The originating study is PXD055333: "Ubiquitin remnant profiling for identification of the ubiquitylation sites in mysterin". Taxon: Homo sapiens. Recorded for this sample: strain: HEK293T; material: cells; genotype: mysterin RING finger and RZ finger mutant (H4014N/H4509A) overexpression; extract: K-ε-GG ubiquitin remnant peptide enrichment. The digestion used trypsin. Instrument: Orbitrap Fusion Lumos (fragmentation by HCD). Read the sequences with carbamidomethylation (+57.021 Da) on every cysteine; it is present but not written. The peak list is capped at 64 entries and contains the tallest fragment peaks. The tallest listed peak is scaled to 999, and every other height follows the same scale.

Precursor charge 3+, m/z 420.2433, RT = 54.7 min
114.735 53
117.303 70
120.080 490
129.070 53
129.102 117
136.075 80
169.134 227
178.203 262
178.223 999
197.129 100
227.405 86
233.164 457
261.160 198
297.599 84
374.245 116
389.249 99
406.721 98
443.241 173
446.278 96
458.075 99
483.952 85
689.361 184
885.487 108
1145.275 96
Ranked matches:
  FILPVNEGK(+114.04)K - 0.99
PTMs: a diglycine remnant of ubiquitin on K9
Cleavages seen: 5 of 9
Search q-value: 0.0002
Source protein: Ribosome maturation protein SBDS (SBDS, Q9Y3A5)
Location: 176-185
Precursor neutral mass: 1257.708 Da
Residues the ladder does not order: F1-I2, P4-V5, N6-E7, K9-K10
Ion assignments:
114.735 53 ?
117.303 70 ?
120.080 490 Imm-F
129.070 53 ?
129.102 117 y1-H2O+
136.075 80 ?
169.134 227 int(PV-CO)
178.203 262 ?
178.223 999 ?
197.129 100 int(PV)
227.405 86 ?
233.164 457 a2+
261.160 198 b2+
297.599 84 ?
374.245 116 b3+
389.249 99 y2+
406.721 98 ?
443.241 173 y7++
446.278 96 y3+
458.075 99 ?
483.952 85 ?
689.361 184 y5+
885.487 108 y7+
1145.275 96 ?